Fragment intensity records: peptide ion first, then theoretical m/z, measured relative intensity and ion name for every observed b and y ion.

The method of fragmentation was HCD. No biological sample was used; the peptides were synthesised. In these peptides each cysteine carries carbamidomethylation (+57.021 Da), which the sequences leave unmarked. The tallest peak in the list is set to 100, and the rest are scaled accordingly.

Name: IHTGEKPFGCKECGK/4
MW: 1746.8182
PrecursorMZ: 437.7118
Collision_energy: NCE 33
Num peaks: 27
147.113 18 y1
204.134 22 y2
251.150 100 b2
311.155 3 y5^2+
352.198 13 b3
361.497 40 y9^3+
364.165 45 y3
391.170 10 y6^2+
404.195 4 y10^3+
409.219 3 b4
419.681 26 y7^2+
466.216 11 y12^3+
493.208 83 y4
499.899 30 y13^3+
534.578 3 b14^3+
538.262 15 b5
541.742 94 y9^2+
545.585 20 y14^3+
605.789 15 y10^2+
621.302 20 y5
666.357 3 b6
698.821 22 y12^2+
749.345 10 y13^2+
781.333 8 y6
838.355 40 y7
985.423 23 y8
1082.476 29 y9

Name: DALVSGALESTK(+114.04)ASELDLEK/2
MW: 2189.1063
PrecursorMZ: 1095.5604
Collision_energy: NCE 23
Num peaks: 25
147.113 14 y1
276.155 31 y2
300.155 92 b3
389.239 38 y3
399.224 41 b4
486.256 24 b5
504.266 27 y4
614.314 81 b7
617.350 32 y5
727.398 63 b8
746.393 25 y6
833.425 73 y7
856.441 57 b9
896.452 72 y16^2+
904.462 69 y8
945.986 48 y17^2+
1002.528 45 y18^2+
1038.047 27 y19^2+
1146.600 34 y9
1247.648 44 y10
1286.659 41 b12
1334.680 100 y11
1463.722 81 y12
1576.806 36 y13
1791.897 30 y16

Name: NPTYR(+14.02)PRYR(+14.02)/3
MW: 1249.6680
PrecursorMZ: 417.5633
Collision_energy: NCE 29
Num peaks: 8
189.135 26 y1
212.103 9 b2
303.180 15 y4^2+
352.198 3 y2
388.238 6 y5^2+
469.770 38 y6^2+
520.293 100 y7^2+
568.820 71 y8^2+

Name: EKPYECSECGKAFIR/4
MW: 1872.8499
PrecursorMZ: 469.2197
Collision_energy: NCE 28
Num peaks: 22
175.119 7 y1
258.145 2 b2
288.203 4 y2
346.216 3 y6^2+
356.515 2 y9^3+
409.858 9 y10^3+
426.231 34 y7^2+
435.271 7 y3
490.753 21 y8^2+
506.309 18 y4
518.261 4 b4
534.269 100 y9^2+
539.578 13 y13^3+
582.276 7 y14^3+
614.284 74 y10^2+
634.404 3 y5
647.304 9 b5
678.805 8 y11^2+
691.425 12 y6
760.337 5 y12^2+
851.456 9 y7
980.498 2 y8

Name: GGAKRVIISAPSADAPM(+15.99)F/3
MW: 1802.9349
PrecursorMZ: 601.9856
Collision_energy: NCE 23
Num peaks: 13
166.086 9 y1
313.122 6 y2
410.174 53 y3
477.298 4 b10^2+
481.212 3 y4
569.352 2 b6
604.859 4 b13^2+
662.373 24 b14^2+
697.891 100 b15^2+
746.418 4 b16^2+
795.520 1 b8
819.935 15 b17^2+
953.589 3 b10

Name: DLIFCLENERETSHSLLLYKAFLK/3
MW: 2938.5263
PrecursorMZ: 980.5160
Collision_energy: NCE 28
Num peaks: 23
147.113 17 y1
229.118 100 b2
260.197 17 y2
342.202 83 b3
478.302 17 y4
666.906 33 y11^2+
769.461 33 y6
872.902 33 b14^2+
882.545 33 y7
903.517 17 y15^2+
916.418 50 b15^2+
972.960 33 b16^2+
995.629 33 y8
1025.060 17 y17^2+
1029.502 50 b17^2+
1086.044 33 b18^2+
1089.581 33 y18^2+
1108.713 17 y9
1146.123 50 y19^2+
1167.575 17 b19^2+
1195.745 17 y10
1226.139 67 y20^2+
1299.673 100 y21^2+

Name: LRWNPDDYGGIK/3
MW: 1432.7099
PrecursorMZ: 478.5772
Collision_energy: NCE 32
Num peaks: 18
147.113 19 y1
260.197 7 y2
270.192 16 b2
285.661 4 b4^2+
317.218 8 y3
334.187 2 b5^2+
374.240 36 y4
432.709 33 y8^2+
456.272 8 b3
537.303 29 y5
570.315 100 b4
644.309 2 b11^2+
652.330 44 y6
660.820 2 y11^2+
767.357 27 y7
782.394 2 b6
864.410 11 y8
897.421 5 b7